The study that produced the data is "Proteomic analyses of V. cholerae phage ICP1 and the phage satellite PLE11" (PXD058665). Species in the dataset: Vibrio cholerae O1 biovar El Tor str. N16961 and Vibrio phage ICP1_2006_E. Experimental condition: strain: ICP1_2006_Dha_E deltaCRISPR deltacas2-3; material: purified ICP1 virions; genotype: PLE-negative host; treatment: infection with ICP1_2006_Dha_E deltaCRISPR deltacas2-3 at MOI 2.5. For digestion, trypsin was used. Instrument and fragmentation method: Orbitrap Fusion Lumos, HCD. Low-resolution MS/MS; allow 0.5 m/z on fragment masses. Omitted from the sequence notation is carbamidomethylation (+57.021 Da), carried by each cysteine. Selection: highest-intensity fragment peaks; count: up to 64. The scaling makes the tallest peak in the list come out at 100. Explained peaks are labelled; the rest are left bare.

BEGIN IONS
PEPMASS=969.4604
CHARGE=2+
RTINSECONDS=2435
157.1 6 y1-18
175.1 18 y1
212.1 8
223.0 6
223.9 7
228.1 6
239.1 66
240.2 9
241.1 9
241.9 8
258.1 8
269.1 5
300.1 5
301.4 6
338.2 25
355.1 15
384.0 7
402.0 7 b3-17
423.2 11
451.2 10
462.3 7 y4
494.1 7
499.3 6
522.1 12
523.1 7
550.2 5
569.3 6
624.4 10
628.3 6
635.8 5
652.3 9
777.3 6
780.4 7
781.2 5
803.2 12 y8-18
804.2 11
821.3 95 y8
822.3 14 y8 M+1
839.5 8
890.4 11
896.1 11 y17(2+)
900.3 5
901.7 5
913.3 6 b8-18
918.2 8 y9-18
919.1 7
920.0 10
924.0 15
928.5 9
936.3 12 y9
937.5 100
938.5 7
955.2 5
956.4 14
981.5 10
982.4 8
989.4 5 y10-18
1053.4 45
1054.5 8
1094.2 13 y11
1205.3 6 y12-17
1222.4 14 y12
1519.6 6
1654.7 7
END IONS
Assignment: M(+15.99)RDLALQSAN(+0.98)GTNSASER
Probability correct: 85%
Next best: something unlisted (15%)
Monoisotopic mass: 1936.8909 Da
Cleavages seen: 7 of 17
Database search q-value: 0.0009
Protein: Flagellin A (flaA, P0C6C3)
Position in protein: 92-109
Precursor neutral mass: 1936.906 Da